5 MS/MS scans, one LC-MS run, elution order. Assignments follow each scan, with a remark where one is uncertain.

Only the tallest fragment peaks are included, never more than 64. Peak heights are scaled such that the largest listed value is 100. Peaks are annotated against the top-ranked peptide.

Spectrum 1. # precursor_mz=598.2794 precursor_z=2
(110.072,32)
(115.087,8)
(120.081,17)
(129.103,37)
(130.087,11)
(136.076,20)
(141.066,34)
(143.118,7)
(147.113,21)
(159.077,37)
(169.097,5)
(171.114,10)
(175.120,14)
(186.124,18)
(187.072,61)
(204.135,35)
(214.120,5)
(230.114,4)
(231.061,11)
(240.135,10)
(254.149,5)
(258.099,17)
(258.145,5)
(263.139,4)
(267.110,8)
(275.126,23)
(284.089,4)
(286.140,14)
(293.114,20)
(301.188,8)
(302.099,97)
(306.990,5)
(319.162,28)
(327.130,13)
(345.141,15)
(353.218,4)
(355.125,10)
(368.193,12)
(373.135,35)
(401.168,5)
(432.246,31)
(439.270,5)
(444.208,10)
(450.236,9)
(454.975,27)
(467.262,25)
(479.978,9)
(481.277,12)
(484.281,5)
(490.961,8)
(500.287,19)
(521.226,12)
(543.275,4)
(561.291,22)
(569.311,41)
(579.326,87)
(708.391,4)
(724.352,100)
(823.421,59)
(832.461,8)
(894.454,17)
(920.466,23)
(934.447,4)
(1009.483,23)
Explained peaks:
mz,ion
129.10,y1-H2O
130.09,y1-NH3
136.08,imm Y
143.12,int AV-CO
147.11,y1
159.08,a2
171.11,int AV
186.12,y2-H2O
187.07,b2
204.14,y2
231.06,int DD
263.14,int VY
284.09,b3-H2O
286.14,int DAV
293.11,int YE
302.10,b3
319.16,y3
345.14,a4
355.13,b4-H2O
373.14,b4
401.17,int DDAV
432.25,y4
521.23,int YELN(+0.98)
543.28,y5-H2O
561.29,y5
724.35,y6
823.42,y7
894.45,y8
1009.48,y9
Shortlist:
1) ADDAVYELN(+0.98)GK [confident]
Precursor mass error: +3.2 ppm; Residues whose order the peaks leave open: A1-D2

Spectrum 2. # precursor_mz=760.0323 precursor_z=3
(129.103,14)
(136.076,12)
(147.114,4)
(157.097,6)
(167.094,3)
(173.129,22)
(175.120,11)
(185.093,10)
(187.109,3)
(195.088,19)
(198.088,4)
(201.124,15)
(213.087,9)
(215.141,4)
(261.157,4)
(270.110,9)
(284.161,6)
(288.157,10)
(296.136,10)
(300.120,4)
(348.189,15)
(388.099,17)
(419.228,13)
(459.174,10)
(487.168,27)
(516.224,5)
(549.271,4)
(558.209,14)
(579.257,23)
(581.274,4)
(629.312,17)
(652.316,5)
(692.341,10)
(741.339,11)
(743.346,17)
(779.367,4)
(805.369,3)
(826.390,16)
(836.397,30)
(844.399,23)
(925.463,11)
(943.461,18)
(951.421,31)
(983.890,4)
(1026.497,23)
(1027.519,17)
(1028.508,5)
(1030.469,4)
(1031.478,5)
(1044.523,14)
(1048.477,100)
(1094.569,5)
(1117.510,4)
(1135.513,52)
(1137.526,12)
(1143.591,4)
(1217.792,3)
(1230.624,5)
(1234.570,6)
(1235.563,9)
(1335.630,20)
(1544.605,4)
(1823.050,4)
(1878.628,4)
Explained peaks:
mz,ion
129.10,y1-H2O
136.08,imm Y
147.11,y1
157.10,int SP-CO
167.09,a2
173.13,int TV-CO
185.09,int SP
187.11,y2-NH3
195.09,b2
201.12,int TV
213.09,int PD
261.16,y3
270.11,int PDG
284.16,int VSP
288.16,int TVS
296.14,b3
300.12,int SPD
348.19,y4
419.23,y5
516.22,b5
579.26,y6
629.31,b6
692.34,y7
743.35,b7
779.37,y8
826.39,b8-H2O
836.40,y9
844.40,b8
925.46,b9-H2O
943.46,b9
951.42,y10
1026.50,b10-H2O
1030.47,y11-H2O
1031.48,y11-H2O 13C
1044.52,b10
1048.48,y11
1117.51,y12-H2O
1135.51,y12
1143.59,b11
1230.62,b12
1234.57,y13
1335.63,y14
Shortlist:
1) GHTGYLNTVTVSPDGSLC(+57.02)ASGGK [confident]
Precursor mass error: +2.4 ppm; Protein match: Small ribosomal subunit protein RACK1 (RACK1, P63244); Residues: 190-212; Organism: Homo sapiens; Residues whose order the peaks leave open: G1-H2, G4-Y5

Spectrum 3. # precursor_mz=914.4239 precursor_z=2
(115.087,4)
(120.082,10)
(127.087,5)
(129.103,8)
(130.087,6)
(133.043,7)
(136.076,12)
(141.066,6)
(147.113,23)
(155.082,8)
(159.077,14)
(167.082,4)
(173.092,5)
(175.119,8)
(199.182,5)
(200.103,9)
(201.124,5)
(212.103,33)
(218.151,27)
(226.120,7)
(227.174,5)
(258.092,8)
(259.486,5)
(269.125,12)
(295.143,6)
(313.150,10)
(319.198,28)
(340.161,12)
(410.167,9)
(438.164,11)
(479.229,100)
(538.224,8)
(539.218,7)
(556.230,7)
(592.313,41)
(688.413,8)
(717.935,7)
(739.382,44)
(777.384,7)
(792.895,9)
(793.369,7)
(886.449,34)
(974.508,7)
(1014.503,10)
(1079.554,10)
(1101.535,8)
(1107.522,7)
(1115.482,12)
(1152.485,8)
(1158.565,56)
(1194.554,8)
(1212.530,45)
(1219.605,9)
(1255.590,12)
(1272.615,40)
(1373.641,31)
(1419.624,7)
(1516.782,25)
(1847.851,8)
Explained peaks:
mz,ion
120.08,imm F
127.09,int GP-CO
129.10,y1-H2O
130.09,y1-NH3
133.04,imm C(cam)
147.11,y1
155.08,int GP
173.09,int TA
201.12,y2-NH3
218.15,y2
226.12,int AGP
295.14,int FF
319.20,y3
340.16,b4
438.16,b5-NH3
479.23,y4
538.22,b6-H2O
539.22,b6-NH3
556.23,b6
592.31,y5
739.38,y6
793.37,y14++
886.45,y7
1014.50,y8
1101.54,y9
1158.57,y10
1255.59,y11-NH3
1272.62,y11
1373.64,y12
Shortlist:
1) NAGPN(+0.98)TNGSQFFIC(+57.02)TAK [likely]
2) N(+0.98)AGPNTNGSQFFIC(+57.02)TAK [unlikely]

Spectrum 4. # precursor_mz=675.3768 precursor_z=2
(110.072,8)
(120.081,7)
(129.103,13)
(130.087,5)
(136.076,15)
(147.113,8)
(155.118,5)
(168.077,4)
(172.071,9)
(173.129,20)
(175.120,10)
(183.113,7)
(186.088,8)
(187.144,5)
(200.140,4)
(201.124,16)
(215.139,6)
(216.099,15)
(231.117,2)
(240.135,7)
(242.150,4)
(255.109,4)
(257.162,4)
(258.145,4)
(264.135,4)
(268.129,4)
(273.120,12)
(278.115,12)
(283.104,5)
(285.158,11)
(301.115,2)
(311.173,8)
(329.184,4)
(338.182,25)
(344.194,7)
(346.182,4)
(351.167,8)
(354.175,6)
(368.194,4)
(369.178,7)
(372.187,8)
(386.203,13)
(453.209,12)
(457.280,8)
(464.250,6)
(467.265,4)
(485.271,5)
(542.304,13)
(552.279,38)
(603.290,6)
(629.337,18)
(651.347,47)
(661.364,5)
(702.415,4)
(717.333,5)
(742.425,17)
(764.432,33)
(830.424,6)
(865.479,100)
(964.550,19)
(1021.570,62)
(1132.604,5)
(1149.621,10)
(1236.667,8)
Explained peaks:
mz,ion
136.08,imm Y
173.13,a2
183.11,b2-H2O
186.09,int QG
187.14,int TL-CO
201.12,b2
215.14,int TL
216.10,int SQ
240.14,int GVT-H2O
255.11,int SQG-H2O
258.15,int GVT
273.12,int SQG
311.17,b3-H2O
329.18,b3
338.18,y2
368.19,b4-H2O
369.18,b4-NH3
372.19,int SQGV
386.20,b4
453.21,y3
457.28,a5
467.27,b5-H2O
485.27,b5
552.28,y4
651.35,y5
764.43,y6
865.48,y7
964.55,y8
1021.57,y9
1132.60,y10-NH3
1149.62,y10
1236.67,y11
Shortlist:
1) LSQGVTLVVDRY [confident]
Precursor mass error: +2.9 ppm; Protein match: Thymidylate kinase (DTYMK, P23919); Residues: 87-98; Organism: Homo sapiens; Residues whose order the peaks leave open: R11-Y12
Likely also present: GNLNFTC(+57.02)DGNSVISPVGNR, 3+, precursor 674.32. Ions: b2 172.07, y1 175.12, b3 285.16, y3 346.18, y5 542.30, y6 629.34, y7 742.43

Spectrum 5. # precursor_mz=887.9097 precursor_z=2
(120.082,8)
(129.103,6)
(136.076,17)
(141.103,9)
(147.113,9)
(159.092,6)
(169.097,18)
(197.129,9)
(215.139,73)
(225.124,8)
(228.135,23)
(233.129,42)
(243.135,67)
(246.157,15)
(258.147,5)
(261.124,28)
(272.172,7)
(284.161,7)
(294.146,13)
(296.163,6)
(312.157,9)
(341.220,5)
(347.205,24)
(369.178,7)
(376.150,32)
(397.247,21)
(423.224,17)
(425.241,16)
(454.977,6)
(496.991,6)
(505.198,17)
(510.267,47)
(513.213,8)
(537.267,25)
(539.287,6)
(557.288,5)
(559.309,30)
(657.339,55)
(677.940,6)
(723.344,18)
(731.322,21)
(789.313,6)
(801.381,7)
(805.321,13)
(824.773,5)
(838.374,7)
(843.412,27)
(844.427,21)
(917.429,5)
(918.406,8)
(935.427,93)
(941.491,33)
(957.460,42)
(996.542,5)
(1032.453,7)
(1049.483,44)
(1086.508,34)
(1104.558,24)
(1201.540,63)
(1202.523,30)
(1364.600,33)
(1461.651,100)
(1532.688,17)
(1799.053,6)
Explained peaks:
mz,ion
120.08,imm F
136.08,imm Y
141.10,int AP-CO
159.09,imm W
169.10,int AP
215.14,a2
225.12,b2-H2O
233.13,int PY-CO
243.14,b2
246.16,y2
261.12,int PY
296.16,b3-H2O
347.21,y3
376.15,int PYD
505.20,int PYDE
510.27,y4
657.34,y5
731.32,y11++
805.32,int PYDENW
843.41,y6
957.46,y7
1086.51,y8
1201.54,y9
1364.60,y10
1461.65,y11
1532.69,y12
Shortlist:
1) ELAPYDENWFYTRA [confident]
Precursor mass error: +2.8 ppm; Protein match: Small ribosomal subunit protein eS19 (RPS19, P39019); Residues: 44-57; Organism: Homo sapiens; Residues whose order the peaks leave open: E1-L2, R13-A14

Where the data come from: Species of origin: Homo sapiens. Fragmentation used: HCD.